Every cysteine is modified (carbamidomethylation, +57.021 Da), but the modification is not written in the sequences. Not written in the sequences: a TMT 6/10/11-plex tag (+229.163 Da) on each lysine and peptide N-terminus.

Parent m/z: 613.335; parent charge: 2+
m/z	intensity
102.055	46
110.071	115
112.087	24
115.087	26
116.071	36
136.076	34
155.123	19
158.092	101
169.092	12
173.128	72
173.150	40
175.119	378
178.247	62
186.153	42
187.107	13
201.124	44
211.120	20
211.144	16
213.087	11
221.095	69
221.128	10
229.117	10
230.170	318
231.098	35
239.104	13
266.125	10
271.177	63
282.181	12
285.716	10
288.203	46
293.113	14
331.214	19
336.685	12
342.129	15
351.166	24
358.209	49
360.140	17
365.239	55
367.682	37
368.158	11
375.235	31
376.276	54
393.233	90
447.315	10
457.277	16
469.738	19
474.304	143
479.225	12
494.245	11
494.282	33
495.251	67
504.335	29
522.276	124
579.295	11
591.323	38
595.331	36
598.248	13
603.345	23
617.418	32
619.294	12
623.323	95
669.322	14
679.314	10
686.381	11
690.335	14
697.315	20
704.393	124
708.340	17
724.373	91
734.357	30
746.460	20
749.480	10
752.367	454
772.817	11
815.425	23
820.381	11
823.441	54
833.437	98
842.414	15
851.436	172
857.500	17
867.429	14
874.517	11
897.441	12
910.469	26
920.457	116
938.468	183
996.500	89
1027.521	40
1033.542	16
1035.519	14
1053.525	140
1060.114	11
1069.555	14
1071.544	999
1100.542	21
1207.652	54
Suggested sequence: YETEVSLR
Certainty: confident
Could also be: none
Mods: only the fixed ones; Elemental formula: C51[13C]4H89N12[15N]O18; Calculated mass: 1224.6553 Da; Share of listed intensity explained: 57%; From protein: Keratin, type I cuticular Ha5 (KRT35, Q92764); Protein positions: 186-193; Residues the ladder does not order: none
Labelled peaks:
752.37  b4
175.12  y1
230.17  intact tag
938.47  b6
851.44  b5
474.30  y4
522.28  b2
704.39  y6
920.46  b6-18
158.09  y1-17
833.44  y7
623.32  b3
724.37  a4
393.23  b1
173.13  int SL-28
271.18  y2-17
365.24  a1
823.44  a5
358.21  y3-17
288.20  y2
102.06  E immonium
201.12  int SL
595.33  a3
231.10  int ET
136.08  Y immonium
494.28  a2
375.24  y3
734.36  b4-18
910.47  a6
112.09  R-17 immonium
815.43  y7-18
603.35  y5
360.14  int ETE
457.28  y4-17
1033.54  b7-18
342.13  int ETE-18
187.11  int VS
686.38  y6-18
213.09  int ET-18
229.12  int EV

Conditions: Biological source: Homo sapiens. Sample details: material: secretome (cell culture supernatant). enzyme=trypsin. Instrument of acquisition: Q Exactive.